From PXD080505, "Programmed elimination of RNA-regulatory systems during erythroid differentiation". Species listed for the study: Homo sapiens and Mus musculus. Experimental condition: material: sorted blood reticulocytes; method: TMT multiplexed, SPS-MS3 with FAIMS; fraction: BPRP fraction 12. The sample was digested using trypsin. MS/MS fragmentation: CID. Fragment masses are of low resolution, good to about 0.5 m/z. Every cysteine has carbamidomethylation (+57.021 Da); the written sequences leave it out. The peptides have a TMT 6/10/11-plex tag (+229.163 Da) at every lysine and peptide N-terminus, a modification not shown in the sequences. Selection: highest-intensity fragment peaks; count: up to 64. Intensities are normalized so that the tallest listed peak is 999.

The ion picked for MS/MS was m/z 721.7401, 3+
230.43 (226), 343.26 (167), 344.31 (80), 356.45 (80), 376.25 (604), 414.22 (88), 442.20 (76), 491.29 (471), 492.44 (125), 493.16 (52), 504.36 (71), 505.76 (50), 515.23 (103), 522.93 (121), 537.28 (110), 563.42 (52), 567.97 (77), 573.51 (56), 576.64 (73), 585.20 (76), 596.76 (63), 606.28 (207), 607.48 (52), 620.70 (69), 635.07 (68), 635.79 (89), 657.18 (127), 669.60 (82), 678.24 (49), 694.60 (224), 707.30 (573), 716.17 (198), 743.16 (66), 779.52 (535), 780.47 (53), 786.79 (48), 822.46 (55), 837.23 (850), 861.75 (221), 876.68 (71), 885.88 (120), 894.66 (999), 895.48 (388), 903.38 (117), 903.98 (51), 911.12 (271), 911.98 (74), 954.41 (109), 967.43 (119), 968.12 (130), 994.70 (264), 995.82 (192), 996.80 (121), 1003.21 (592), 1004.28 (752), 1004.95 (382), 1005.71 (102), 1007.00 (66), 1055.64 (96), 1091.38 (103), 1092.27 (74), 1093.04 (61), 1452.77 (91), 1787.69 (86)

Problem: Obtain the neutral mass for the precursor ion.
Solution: 2162.198 Da, the result of (m/z minus 1.00728) times 3.

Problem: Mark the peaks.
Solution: 343.26 [b1]; 356.45 [b4²⁺]; 376.25 [y1]; 442.20 [b2]; 491.29 [y2]; 492.44 [y2 iso1]; 596.76 [y9²⁺]; 606.28 [y3]; 635.07 [b9²⁺]; 669.60 [b10-H2O²⁺ or y10-H2O²⁺]; 779.52 [b12²⁺]; 837.23 [b13²⁺]; 861.75 [y13²⁺]; 885.88 [b14-H2O²⁺ or b14-NH3²⁺]; 894.66 [b14²⁺]; 911.12 [y14²⁺]; 1055.64 [b7-NH3]; 1452.77 [y11]

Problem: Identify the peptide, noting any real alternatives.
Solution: LVIRPYTPVSSDDDK (99%)

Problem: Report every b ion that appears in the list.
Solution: b1, b2, b4, b9, b12, b13 and b14.

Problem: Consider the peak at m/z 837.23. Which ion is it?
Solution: m/z 837.23: b13²⁺, the first 13 residues (LVIRPYTPVSSDD), charge 2+.

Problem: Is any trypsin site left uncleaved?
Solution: No site was missed.

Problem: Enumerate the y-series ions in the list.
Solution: y1, y2, y3, y9, y11, y13 and y14.